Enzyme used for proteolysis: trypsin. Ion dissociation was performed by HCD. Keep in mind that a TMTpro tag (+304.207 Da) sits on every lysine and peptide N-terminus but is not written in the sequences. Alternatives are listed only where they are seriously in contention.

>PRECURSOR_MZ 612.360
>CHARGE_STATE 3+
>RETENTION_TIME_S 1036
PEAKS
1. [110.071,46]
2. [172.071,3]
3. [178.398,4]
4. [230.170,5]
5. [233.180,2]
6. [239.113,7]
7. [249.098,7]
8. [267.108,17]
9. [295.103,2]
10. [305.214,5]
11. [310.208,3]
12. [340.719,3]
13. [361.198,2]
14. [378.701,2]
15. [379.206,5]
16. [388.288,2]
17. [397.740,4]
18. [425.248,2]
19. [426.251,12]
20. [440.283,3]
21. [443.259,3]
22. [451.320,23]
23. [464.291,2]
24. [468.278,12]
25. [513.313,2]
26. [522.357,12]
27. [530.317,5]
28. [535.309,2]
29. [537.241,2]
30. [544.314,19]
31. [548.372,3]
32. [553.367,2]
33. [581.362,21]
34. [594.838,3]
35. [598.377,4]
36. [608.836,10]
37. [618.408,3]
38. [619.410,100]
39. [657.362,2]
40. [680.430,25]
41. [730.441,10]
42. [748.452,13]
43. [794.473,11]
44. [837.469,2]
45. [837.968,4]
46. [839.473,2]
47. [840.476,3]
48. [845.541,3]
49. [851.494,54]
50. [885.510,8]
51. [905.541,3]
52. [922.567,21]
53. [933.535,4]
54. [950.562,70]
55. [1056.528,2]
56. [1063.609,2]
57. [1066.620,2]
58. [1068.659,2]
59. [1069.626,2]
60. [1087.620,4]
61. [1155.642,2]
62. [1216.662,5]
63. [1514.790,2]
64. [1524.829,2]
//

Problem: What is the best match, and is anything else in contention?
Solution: YLVNGVHEPAK (confidence 99%)

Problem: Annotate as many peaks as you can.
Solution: y3+ at 619.410; b6+ at 950.562; b5+ at 851.494; H immonium at 110.071; b3+ at 680.430; y1+ at 451.320; b2+ at 581.362; a6+ at 922.567; b7++ at 544.314; HE internal at 267.108; y4+ at 748.452; y2+ at 522.357; b1+ at 468.278; b4+ at 794.473; b8++ at 608.836; y4-H2O+ at 730.441; y5+ at 885.510; HE-CO internal at 239.113; HE-H2O internal at 249.098; b8+ at 1216.662; cleaved tag at 305.214; b7+ at 1087.620; b6-NH3+ at 933.535; y3++ at 310.208; NG internal at 172.071; y5++ at 443.259; a1+ at 440.283; b7-H2O++ at 535.309; y8+ at 1155.642; a2+ at 553.367; b9++ at 657.362